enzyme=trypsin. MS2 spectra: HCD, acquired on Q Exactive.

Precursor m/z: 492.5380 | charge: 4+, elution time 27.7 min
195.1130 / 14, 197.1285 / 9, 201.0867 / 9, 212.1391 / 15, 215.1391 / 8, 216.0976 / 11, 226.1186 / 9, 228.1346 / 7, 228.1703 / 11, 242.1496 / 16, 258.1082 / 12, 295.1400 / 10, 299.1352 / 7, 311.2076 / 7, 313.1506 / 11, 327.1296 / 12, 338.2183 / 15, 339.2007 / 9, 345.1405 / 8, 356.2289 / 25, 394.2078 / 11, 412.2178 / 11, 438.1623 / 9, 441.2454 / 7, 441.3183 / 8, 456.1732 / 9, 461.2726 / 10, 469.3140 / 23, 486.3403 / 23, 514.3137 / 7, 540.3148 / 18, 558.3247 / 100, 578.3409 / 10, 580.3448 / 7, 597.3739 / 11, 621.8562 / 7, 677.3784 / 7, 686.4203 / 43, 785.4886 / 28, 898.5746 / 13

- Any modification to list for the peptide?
  Nope.

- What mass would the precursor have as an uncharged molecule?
  The value is 1966.123 Da, the product of (m/z − 1.00728) and 4.

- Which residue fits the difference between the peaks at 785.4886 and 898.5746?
  Gap of 113.0860 observed, consistent with residue mass 113.0841 for leucine or isoleucine (L/I).

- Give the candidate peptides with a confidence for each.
  KVQLQQSGAELVKPGASVK
Chance of being right: 99%
Competing matches: none close

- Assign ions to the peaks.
  201.09 [int AE] | 216.10 [int QS] | 226.12 [int PGA] | 228.13 [int VQ] | 228.17 [b2] | 242.15 [int QL] | 258.11 [int GAE] | 313.15 [int PGAS] | 338.22 [b3-H2O] | 339.20 [b3-NH3] | 345.14 [int SGAE] | 356.23 [b3] | 412.22 [int PGASV] | 441.32 [a4] | 461.27 [y5] | 469.31 [b4] | 514.31 [y10²⁺] | 540.31 [y6-H2O] | 558.32 [y6] | 578.34 [y12²⁺] | 580.34 [b5-NH3] | 597.37 [b5] | 621.86 [y13²⁺] | 677.38 [y14-NH3²⁺] | 686.42 [y7] | 785.49 [y8] | 898.57 [y9]

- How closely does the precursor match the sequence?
  With a calculated m/z of 492.5376, the error comes to +0.9 ppm.

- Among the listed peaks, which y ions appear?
  y5, y6, y7, y8, y9, y10, y12 and y13.